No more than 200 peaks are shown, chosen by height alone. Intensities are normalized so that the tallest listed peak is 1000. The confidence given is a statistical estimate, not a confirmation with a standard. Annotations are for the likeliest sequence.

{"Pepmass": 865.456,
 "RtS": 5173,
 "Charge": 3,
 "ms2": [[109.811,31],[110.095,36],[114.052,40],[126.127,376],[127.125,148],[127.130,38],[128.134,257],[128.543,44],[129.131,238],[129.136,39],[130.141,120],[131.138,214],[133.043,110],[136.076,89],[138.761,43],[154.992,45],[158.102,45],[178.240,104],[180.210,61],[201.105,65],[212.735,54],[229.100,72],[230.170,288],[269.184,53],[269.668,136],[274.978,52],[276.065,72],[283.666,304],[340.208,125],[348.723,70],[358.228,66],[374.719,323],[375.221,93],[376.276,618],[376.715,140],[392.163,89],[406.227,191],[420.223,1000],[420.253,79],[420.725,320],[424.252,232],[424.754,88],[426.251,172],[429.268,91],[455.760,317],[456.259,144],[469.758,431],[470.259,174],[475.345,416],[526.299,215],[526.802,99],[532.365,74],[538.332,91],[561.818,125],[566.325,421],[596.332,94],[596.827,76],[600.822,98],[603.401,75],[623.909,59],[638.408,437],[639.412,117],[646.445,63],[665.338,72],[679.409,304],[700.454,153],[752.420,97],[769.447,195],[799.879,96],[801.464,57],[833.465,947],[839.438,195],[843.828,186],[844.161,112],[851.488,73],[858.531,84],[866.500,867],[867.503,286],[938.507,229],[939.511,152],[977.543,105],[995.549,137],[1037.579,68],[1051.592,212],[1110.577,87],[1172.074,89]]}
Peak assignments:
376.276	y1 +K[+229.1629]
475.345	y2 +V
532.365	y3 +G
603.401	y4 +A
700.454	y5 +P
858.531	y7 +AS
752.420	b5
376.715	b5^2+
851.488	b6 +V
426.251	b6^2+
1037.579	b7 +W
600.822	b8^2+ +Y
665.338	b9^2+ +E
136.076	immonium Y
230.170	intact tag
126.127	reporter ion
127.125	reporter ion
127.130	reporter ion
128.134	reporter ion
129.131	reporter ion
129.136	reporter ion
130.141	reporter ion
131.138	reporter ion
Sequence: [+229.1629]-TLHGNVWYEEGYGASPAGVK[+229.1629] with an M+1 precursor [0.99]
Calculated monoisotopic mass: 2592.3378 Da; Matched intensity: 26%; Backbone bonds with an ion: 11 of 19; Protein: Vacuolar protein sorting 13 homolog A (VPS13A, A0ABI7YWS2); Taxon: Felis catus

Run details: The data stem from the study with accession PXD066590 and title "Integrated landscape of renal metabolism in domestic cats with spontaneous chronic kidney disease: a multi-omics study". organism=Felis catus. Sample conditions: material: kidney medulla. Digestion: trypsin. These spectra were measured on Orbitrap Fusion Lumos.